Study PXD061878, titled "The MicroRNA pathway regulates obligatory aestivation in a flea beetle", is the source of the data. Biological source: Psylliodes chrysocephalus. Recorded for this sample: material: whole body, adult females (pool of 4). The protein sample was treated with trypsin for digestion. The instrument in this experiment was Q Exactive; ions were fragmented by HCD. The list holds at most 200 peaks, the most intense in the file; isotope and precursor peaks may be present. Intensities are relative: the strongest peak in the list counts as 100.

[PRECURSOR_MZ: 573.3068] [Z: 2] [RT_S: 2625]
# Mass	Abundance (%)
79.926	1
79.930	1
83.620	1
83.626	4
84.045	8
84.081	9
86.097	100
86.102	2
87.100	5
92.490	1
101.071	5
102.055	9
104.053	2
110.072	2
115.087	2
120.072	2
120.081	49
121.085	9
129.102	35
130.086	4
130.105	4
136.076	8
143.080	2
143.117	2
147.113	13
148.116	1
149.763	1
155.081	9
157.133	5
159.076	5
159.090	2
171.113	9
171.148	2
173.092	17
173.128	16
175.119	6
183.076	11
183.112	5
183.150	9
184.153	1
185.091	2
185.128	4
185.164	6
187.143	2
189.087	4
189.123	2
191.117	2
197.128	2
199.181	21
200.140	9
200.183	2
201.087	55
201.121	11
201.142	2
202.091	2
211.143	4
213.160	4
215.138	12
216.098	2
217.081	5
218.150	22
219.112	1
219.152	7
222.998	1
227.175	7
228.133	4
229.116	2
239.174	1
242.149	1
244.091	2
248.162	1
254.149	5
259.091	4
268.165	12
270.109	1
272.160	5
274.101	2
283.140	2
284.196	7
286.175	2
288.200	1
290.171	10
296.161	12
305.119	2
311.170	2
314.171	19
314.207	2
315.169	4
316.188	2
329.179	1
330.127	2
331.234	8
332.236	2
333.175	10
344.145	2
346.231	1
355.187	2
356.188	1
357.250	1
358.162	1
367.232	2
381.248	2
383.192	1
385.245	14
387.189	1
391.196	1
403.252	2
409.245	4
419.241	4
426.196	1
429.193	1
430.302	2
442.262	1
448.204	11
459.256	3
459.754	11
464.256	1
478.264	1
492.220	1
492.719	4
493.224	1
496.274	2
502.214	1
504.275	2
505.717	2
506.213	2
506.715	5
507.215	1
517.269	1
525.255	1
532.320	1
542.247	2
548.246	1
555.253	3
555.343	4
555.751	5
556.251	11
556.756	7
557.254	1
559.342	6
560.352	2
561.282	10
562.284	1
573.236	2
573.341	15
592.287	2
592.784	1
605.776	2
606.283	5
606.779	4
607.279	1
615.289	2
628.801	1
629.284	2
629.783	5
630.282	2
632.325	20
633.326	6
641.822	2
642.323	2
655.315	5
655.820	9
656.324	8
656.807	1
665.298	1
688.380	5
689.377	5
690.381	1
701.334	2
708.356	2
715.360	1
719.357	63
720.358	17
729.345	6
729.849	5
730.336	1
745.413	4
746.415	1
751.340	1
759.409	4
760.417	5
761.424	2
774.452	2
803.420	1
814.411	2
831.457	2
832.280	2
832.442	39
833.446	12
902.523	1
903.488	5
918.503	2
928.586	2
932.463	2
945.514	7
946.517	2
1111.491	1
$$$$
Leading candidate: EAILSALDDAK [99%]
Modified residues: none
Theoretical neutral mass: 1144.5976 Da
Matched intensity: 54%
Bonds covered: 9 of 10
From protein: Sterol carrier protein 2 (PSYICH_LOCUS1691, A0A9P0CAQ4)
Location: 30-40
Measured neutral mass: 1144.599 Da
Residues the ladder does not order: E1-A2
Peaks accounted for:
m/z 84.045: imm E-H2O
m/z 84.081: imm K-NH3
m/z 86.097: imm L/I
m/z 87.100: imm L/I iso1
m/z 102.055: a1
m/z 129.102: y1-H2O
m/z 130.086: y1-NH3
m/z 130.105: y1-H2O iso1
m/z 147.113: y1
m/z 148.116: y1 iso1
m/z 157.133: AI-CO internal
m/z 159.076: SA internal
m/z 173.092: a2
m/z 183.076: b2-H2O
m/z 185.128: AI internal
m/z 199.181: IL-CO internal
m/z 200.140: y2-H2O
m/z 200.183: IL-CO internal iso1
m/z 201.087: b2
m/z 201.121: y2-NH3
m/z 202.091: b2 iso1
m/z 218.150: y2
m/z 219.152: y2 iso1
m/z 227.175: IL internal
m/z 229.116: LD internal
m/z 254.149: LSA-H2O internal
m/z 272.160: LSA internal
m/z 286.175: a3
m/z 296.161: b3-H2O
m/z 314.171: b3
m/z 314.207: ILS internal
m/z 315.169: y3-H2O
m/z 333.175: y3
m/z 344.145: LDD internal
m/z 385.245: AILS internal
m/z 387.189: SALD internal
m/z 409.245: b4-H2O
m/z 448.204: y4
m/z 464.256: y9-H2O²⁺
m/z 496.274: b5-H2O
m/z 561.282: y5
m/z 562.284: y5 iso1
m/z 632.325: y6
m/z 633.326: y6 iso1
m/z 719.357: y7
m/z 720.358: y7 iso1
m/z 832.442: y8
m/z 833.446: y8 iso1